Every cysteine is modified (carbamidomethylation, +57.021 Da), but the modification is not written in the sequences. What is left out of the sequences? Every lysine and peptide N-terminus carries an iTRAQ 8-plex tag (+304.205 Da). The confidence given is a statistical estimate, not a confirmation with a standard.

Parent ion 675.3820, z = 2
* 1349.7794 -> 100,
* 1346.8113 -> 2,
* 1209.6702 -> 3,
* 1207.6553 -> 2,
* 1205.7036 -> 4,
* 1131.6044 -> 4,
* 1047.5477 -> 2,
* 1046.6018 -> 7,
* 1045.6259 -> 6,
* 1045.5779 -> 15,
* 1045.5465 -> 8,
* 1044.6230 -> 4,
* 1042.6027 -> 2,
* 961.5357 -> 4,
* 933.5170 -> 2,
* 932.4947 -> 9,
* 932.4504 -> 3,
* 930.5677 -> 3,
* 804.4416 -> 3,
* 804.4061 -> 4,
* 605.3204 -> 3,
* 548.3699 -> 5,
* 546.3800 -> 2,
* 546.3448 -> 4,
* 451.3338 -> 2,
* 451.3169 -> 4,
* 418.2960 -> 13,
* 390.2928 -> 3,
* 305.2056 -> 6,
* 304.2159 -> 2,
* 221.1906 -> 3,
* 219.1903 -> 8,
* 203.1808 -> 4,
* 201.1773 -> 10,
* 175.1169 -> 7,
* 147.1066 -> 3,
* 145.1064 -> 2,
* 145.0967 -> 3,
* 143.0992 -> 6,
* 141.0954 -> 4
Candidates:
#1 LQQASELTR, probability 98%
Elemental formula: C50[13C]7H100N17[15N]O19
Precursor error: -9.1 ppm
Matched intensity: 17%
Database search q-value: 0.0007
Annotation:
- 175.1169: y1
- 605.3204: y5
- 804.4061: y7
- 932.4947: y8
- 418.2960: b1
- 546.3448: b2
- 961.5357: b6
- 390.2928: a1
- 933.5170: a6

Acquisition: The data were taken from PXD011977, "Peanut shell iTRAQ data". The specimen is from Arachis hypogaea. Sample conditions: run type: fraction series; material: shell; extract: high-pH reversed-phase peptide fraction; itraq channels: mixed treatment conditions. The protease used was trypsin. The data come from TripleTOF 5600.